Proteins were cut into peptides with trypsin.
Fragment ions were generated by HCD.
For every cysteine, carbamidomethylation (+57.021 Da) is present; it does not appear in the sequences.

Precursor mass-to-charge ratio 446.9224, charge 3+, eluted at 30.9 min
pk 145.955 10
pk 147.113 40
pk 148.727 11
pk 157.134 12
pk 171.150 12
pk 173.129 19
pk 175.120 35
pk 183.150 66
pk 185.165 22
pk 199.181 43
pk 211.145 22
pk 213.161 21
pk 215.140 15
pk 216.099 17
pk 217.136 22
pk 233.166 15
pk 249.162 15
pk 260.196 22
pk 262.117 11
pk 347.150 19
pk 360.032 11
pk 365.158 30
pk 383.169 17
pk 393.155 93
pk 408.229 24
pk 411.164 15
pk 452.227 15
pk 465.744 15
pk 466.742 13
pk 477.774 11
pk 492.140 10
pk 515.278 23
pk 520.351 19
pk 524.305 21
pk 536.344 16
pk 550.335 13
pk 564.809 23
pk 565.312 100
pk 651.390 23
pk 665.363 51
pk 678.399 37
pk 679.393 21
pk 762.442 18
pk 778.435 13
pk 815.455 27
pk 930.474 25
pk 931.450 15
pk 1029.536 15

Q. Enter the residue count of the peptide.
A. Its length is 11 residues.

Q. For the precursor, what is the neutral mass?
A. With 1.00728 as the proton mass, (m/z − 1.00728) × 3 = 1337.745 Da.

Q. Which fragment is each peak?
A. y1 = 175.12, y3 = 452.23, y4 = 565.31, y5 = 678.40, y6 = 815.46, y6(2+) = 408.23, y7 = 930.47, y7(2+) = 465.74, y8 = 1029.54, y8(2+) = 515.28, y9(2+) = 564.81, b2 = 211.15, b5 = 524.31, a2 = 183.15

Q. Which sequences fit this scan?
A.
1) PLVVDHILNYR, near certain, 99%

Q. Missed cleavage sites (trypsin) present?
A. Missed sites: 0.

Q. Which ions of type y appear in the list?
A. y1, y3, y4, y5, y6, y7, y8 and y9.

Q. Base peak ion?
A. Identity of m/z 565.312: y4 - the last 4 residues (LNYR), charge 1+.